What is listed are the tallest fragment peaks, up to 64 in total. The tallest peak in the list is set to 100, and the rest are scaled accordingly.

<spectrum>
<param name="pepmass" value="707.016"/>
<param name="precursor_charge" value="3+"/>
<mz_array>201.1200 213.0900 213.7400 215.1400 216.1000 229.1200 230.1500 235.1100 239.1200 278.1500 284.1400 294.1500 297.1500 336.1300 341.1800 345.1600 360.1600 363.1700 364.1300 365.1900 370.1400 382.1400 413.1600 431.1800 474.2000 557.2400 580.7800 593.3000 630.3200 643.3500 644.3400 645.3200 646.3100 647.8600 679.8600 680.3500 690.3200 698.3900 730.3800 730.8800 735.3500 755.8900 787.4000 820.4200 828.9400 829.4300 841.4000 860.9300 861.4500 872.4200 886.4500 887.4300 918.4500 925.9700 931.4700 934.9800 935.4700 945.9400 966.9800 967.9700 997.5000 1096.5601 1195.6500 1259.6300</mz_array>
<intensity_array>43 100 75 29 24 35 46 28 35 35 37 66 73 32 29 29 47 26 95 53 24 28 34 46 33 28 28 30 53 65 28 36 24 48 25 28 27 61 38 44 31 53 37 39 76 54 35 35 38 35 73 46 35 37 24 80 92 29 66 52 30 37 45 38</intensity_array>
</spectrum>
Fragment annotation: 294.1500 [y2], 580.7800 [y9 2+], 1259.6300 [y10], 630.3200 [y10 2+], 679.8600 [y11 2+], 730.3800 [y12 2+], 787.4000 [y13 2+], 860.9300 [y14 2+], 918.4500 [y15 2+], 966.9800 [y16 2+], 284.1400 [b2], 230.1500 [y2-CH4SO], 841.4000 [y7-CH4SO], 997.5000 [y8-CH4SO], 647.8600 [y11-CH4SO 2+], 828.9400 [y14-CH4SO 2+], 886.4500 [y15-CH4SO 2+], 934.9800 [y16-CH4SO 2+], 730.8800 [y12 2+ iso1]
ID: WPDFNTVVVRPQEQEM[Oxidation]K
Reliability: 0.99
Elemental formula: C94H143N25O29S; Monoisotopic mass: 2118.0204 Da; Intensity explained: 32%; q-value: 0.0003; Protein: Glycine N-acyltransferase (Glyat, Q5PQT3); Protein positions: 50-66

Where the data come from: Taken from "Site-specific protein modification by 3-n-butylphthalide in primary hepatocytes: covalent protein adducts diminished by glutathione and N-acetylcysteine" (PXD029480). Sample origin: Rattus norvegicus. The proteins underwent trypsin digestion. These spectra were measured on Q Exactive HF-X.